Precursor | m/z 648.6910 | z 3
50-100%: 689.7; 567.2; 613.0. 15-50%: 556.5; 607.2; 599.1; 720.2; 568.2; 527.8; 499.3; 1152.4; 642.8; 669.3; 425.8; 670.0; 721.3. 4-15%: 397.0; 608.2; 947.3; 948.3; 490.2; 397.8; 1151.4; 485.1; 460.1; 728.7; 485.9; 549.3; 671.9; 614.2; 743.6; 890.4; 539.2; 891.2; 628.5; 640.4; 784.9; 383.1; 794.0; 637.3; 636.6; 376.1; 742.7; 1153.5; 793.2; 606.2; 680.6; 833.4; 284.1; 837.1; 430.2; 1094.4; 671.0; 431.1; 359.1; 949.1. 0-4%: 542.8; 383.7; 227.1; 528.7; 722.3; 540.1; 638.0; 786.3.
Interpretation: [TMT6plex]-LSHPEGFGGLIFTSPR - secure
Elemental formula: C87[13C]4H139N22[15N]O24
Monoisotopic mass: 1943.0468 Da
Error: +2.3 ppm
Explained intensity: 63%
Bond coverage: 11 of 15
Protein match: Uroporphyrinogen-III synthase (Uros, P51163)
Position in protein: 50-65
Measured neutral mass: 1943.051 Da
Stretches of unproven order: L1-S2, P4-E5, S14-R16
Peak annotations:
mz,ion
689.7,y_13 2+
567.2,b_3
613.0,b_10 2+
556.5,b_9 2+
607.2,y_5
720.2,y_6
568.2,b_3 isotope
527.8,b_8 2+
499.3,b_7 2+
642.8,parent-H2O 3+
669.3,b_11 2+
425.8,b_6 2+
397.0,b_5 2+
608.2,y_5 isotope
947.3,y_9
1151.4,y_11
460.1,y_4
890.4,y_8
742.7,b_12 2+
833.4,y_7
284.1,b_3 2+
430.2,b_2
1094.4,y_10
359.1,y_3

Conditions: The study's record names Homo sapiens and Mus musculus. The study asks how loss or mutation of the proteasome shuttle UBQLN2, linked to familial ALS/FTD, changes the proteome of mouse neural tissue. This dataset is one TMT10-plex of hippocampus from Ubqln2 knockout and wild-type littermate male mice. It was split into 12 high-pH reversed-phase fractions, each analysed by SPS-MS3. Sample conditions: material: hippocampus; tmt channels: Ubqln2 knockout and wild type littermates mixed; method: TMT10-plex SPS-MS3, Orbitrap Fusion; fraction: 5. The enzyme used for digestion was trypsin. Method used for fragmentation: CID. Expect fragment mass errors of up to 0.5 m/z.